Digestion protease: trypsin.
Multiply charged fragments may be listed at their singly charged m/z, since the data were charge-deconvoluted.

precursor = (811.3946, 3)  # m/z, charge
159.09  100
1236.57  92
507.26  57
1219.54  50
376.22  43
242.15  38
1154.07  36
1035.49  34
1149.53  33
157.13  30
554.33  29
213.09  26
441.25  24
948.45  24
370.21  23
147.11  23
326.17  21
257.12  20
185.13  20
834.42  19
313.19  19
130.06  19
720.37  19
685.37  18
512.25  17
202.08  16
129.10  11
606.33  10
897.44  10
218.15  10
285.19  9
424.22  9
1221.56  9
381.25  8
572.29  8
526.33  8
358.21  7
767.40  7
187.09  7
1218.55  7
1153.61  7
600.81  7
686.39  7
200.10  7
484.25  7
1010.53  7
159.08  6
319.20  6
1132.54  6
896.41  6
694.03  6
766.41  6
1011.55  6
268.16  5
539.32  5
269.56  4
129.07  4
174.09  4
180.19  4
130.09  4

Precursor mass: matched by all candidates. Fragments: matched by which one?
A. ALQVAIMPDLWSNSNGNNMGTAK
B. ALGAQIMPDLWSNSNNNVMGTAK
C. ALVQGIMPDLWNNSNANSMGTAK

B, namely ALGAQIMPDLWSNSNNNVMGTAK.

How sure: 0.99
Peak identities:
  129.07 int GA
  129.10 y1-H2O
  130.09 y1-NH3
  147.11 y1
  157.13 a2
  159.08 int GT
  159.09 W immonium
  174.09 int SN-CO
  185.13 b2
  200.10 int AQ
  202.08 int SN
  213.09 int PD
  218.15 y2
  242.15 b3
  257.12 int GAQ
  285.19 a4
  313.19 b4
  319.20 y3
  326.17 int PDL
  358.21 y4-H2O
  370.21 int LGAQ
  376.22 y4
  424.22 b5-NH3
  441.25 b5
  507.26 y5
  512.25 int PDLW
  526.33 a6
  554.33 b6
  606.33 y6
  685.37 b7
  720.37 y7
  834.42 y8
  897.44 b9
  948.45 y9
  1010.53 b10
  1035.49 y10
  1149.53 y11
  1218.55 y12-H2O
  1219.54 y12-NH3
  1236.57 y12